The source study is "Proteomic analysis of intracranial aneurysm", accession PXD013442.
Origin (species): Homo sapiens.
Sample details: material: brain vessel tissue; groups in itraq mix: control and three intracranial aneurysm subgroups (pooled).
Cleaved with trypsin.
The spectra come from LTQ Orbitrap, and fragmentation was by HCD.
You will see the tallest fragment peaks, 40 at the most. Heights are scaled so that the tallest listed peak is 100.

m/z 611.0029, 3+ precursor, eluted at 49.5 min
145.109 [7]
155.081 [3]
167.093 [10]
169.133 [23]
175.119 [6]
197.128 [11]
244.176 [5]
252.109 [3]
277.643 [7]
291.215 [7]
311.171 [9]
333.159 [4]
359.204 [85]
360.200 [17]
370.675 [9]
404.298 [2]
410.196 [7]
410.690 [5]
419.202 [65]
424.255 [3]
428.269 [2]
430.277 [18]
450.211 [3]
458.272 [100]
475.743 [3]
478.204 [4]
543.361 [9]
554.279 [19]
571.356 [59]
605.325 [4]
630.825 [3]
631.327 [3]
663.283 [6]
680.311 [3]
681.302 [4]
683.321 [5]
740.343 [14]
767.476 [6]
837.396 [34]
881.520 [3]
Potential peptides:
1) [iTRAQ4plex]-VDVIPVNLPGEH[Carbamidomethyl]GQR [favoured, 75%]
Peak assignments:
458.272,b3
359.204,b2
419.202,y7²⁺
571.356,b4
837.396,y7
169.133,internal-PV-CO
554.279,y4
430.277,a3
360.200,y3
740.343,y6
197.128,internal-PV
311.171,internal-PVN
543.361,a4
370.675,y6²⁺
410.196,y7-H2O²⁺
145.109,tag ion
277.643,y4²⁺
767.476,b6
175.119,y1
663.283,internal-PGEH[Carbamidomethyl]GQ
683.321,y5
410.690,y7-NH3²⁺
244.176,b1
478.204,internal-PGEH[Carbamidomethyl]
605.325,precursor-NH3³⁺
333.159,y5-H2O²⁺
881.520,b7
631.327,y11²⁺ iso1
475.743,y8²⁺
252.109,internal-H[Carbamidomethyl]G
630.825,y11²⁺
424.255,internal-IPVN
155.081,internal-PG